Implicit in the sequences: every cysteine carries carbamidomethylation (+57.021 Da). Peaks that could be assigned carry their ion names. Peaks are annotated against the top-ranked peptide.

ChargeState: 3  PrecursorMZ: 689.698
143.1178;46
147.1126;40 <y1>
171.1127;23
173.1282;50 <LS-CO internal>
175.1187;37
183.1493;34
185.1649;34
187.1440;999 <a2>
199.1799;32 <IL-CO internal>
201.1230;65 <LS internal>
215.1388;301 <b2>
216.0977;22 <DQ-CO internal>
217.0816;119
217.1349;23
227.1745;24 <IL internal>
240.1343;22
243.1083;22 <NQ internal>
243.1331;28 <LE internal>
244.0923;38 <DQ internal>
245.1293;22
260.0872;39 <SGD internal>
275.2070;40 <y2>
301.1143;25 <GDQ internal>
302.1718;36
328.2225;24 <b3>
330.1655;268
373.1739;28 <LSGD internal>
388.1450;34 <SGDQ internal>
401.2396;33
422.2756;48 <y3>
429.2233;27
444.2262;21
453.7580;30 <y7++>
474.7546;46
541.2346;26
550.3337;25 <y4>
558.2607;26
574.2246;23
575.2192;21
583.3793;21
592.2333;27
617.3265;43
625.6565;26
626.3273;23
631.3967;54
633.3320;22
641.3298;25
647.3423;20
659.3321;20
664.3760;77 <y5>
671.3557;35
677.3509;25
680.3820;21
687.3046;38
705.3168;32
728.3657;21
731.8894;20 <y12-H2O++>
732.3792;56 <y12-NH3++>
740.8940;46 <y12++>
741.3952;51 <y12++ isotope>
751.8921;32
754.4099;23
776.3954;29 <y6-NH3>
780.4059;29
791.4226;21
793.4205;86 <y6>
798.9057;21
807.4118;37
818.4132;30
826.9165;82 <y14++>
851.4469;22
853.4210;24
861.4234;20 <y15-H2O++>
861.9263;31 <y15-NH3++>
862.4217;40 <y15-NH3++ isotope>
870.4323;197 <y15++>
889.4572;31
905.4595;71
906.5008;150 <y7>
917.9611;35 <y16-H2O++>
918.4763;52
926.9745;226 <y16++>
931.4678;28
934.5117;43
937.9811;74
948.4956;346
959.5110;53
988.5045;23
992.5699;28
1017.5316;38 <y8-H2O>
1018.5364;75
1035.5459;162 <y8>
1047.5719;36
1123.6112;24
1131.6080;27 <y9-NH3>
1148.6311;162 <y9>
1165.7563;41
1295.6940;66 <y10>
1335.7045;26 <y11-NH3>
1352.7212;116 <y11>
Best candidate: TILSGDQGFLELENQFKK (0.99)
Calculated monoisotopic mass: 2066.0684 Da
Explained intensity: 59%
Bonds covered: 15 of 17
Order not fixed by the main ion series: T1-I2, G5-D6

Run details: The specimen is from Homo sapiens. The sample: strain: LoVo. For these spectra the fragmentation method was HCD.